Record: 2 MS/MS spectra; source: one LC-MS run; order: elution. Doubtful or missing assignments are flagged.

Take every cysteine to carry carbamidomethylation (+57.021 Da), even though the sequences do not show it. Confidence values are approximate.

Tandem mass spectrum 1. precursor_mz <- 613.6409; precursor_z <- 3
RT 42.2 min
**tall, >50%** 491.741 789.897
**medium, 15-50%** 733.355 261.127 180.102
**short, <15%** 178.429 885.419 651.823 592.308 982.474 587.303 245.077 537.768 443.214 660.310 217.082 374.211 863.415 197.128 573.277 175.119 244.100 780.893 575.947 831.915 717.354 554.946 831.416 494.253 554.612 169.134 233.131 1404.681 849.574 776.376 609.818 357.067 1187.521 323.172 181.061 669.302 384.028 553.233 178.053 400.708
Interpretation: LM(ox)IYEVSNRPSGVSN(deam)R (probable)
Modifications: oxidation on M2 and deamidation on N15 | Backbone bonds with an ion: 9 of 15 | From protein: Immunoglobulin lambda variable 2-14 (IGLV2-14, P01704) | Residues whose order the peaks leave open: N8-R9, P10-N15
Labelled peaks:
175.119	y1
197.128	b2-CH4SO
233.131	a2
261.127	b2
374.211	b3
494.253	y9++
537.768	y10++
553.233	internal-M(ox)IYE
575.947	y15+++
587.303	y11++
592.308	p-CH4SO+++
651.823	y12++
717.354	y7
733.355	y13++
780.893	y14-H2O++
789.897	y14++
831.416	y15-CH4SO++
831.915	y15-CH4SO++ 13C
863.415	y15++

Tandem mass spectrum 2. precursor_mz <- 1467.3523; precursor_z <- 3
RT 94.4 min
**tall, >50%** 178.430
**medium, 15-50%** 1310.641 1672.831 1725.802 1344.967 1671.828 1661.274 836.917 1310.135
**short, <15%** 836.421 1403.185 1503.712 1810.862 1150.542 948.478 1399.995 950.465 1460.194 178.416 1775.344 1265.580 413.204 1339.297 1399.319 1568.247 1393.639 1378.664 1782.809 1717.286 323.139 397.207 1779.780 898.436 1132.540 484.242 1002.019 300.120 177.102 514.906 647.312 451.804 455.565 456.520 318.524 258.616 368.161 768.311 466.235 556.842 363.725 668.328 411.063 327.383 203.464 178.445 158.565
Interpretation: GFYPSDIAVEWESNGQPENN(deam)YKTTPPVLDSDGSFFLYSK (unlikely); alternatively GFYPSDIAVEWESNGQPEN(deam)NYKTTPPVLDSDGSFFLYSK (unlikely); alternatively GFYPSDIAVEWESN(deam)GQPENNYKTTPPVLDSDGSFFLYSK (unlikely); alternatively GFYPSDIAVEWESNGQ(deam)PENNYKTTPPVLDSDGSFFLYSK (unlikely)
Labelled peaks under the best match:
177.102	a2
300.120	internal-PSD
368.161	b3
397.207	y3
413.204	internal-PSDI
466.235	y8-NH3++
484.242	internal-PSDIA
836.421	y15++
836.917	y15++ 13C
948.478	y8
950.465	b9
1132.540	y10-H2O
1150.542	y10
1265.580	b11
1310.641	y23++
1344.967	y36+++
1378.664	y12
1399.319	y37+++
1403.185	y25++
1460.194	y26++
1503.712	y27++
1568.247	b28++
1661.274	y29++
1671.828	y15
1672.831	y15 13C
1717.286	y30-NH3++
1725.802	y30++
1775.344	y31++
1810.862	y32++

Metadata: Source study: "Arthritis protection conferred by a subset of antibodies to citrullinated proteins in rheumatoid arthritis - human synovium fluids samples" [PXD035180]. The origin of the sample is Homo sapiens. Sample conditions: material: synovial fluid, immunoprecipitated; clinical group: rheumatoid arthritis. enzyme=trypsin. Fragmentation: HCD; instrument: Orbitrap Fusion Lumos.